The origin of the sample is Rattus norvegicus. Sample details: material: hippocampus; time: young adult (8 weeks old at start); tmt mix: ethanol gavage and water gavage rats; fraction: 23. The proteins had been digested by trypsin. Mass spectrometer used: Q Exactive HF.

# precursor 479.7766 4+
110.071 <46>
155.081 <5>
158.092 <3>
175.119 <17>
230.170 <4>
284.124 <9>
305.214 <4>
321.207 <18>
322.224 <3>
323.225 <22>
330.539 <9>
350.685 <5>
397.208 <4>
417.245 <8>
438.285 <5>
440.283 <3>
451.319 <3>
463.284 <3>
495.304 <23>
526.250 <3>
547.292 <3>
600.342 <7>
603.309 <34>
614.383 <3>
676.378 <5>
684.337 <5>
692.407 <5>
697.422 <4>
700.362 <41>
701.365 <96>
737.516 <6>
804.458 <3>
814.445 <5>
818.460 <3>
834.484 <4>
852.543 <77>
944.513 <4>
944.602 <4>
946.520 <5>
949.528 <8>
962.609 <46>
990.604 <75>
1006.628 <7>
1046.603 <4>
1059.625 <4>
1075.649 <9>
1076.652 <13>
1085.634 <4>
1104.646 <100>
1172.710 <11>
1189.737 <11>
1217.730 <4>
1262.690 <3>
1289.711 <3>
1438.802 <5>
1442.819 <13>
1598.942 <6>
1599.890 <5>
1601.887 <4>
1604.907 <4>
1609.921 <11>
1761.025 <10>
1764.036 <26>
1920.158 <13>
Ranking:
  [TMTpro]-K[TMTpro]DHNIPGELER [almost certain]
Modifications: a TMTpro tag on the N-terminus and a TMTpro tag on K1; Formula: C71[13C]14H140N20[15N]4O25; Calculated monoisotopic mass: 1915.0773 Da; Cleavages seen: 7 of 10; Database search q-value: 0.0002; Measured neutral mass: 1915.077 Da; Stretches of unproven order: N4-I5, G7-E8, L9-E10
Peak annotations:
110.071 <46> (imm(H))
155.081 <5> (unknown)
158.092 <3> (y1-NH3)
175.119 <17> (y1)
230.170 <4> (unknown)
284.124 <9> (internal-PGE)
305.214 <4> (tag ion)
321.207 <18> (unknown)
322.224 <3> (unknown)
323.225 <22> (unknown)
330.539 <9> (b3³⁺)
350.685 <5> (y6²⁺)
397.208 <4> (internal-IPGE)
417.245 <8> (y3)
438.285 <5> (unknown)
440.283 <3> (unknown)
451.319 <3> (unknown)
463.284 <3> (unknown)
495.304 <23> (b3²⁺)
526.250 <3> (internal-PGELE)
547.292 <3> (unknown)
600.342 <7> (unknown)
603.309 <34> (y5)
614.383 <3> (unknown)
676.378 <5> (unknown)
684.337 <5> (unknown)
692.407 <5> (unknown)
697.422 <4> (unknown)
700.362 <41> (y6)
701.365 <96> (unknown)
737.516 <6> (b1)
804.458 <3> (unknown)
814.445 <5> (unknown)
818.460 <3> (unknown)
834.484 <4> (unknown)
852.543 <77> (b2)
944.513 <4> (unknown)
944.602 <4> (unknown)
946.520 <5> (unknown)
949.528 <8> (unknown)
962.609 <46> (unknown)
990.604 <75> (unknown)
1006.628 <7> (unknown)
1046.603 <4> (unknown)
1059.625 <4> (unknown)
1075.649 <9> (unknown)
1076.652 <13> (unknown)
1085.634 <4> (b4-H2O)
1104.646 <100> (unknown)
1172.710 <11> (unknown)
1189.737 <11> (unknown)
1217.730 <4> (unknown)
1262.690 <3> (unknown)
1289.711 <3> (unknown)
1438.802 <5> (unknown)
1442.819 <13> (unknown)
1598.942 <6> (unknown)
1599.890 <5> (unknown)
1601.887 <4> (unknown)
1604.907 <4> (unknown)
1609.921 <11> (unknown)
1761.025 <10> (unknown)
1764.036 <26> (unknown)
1920.158 <13> (unknown)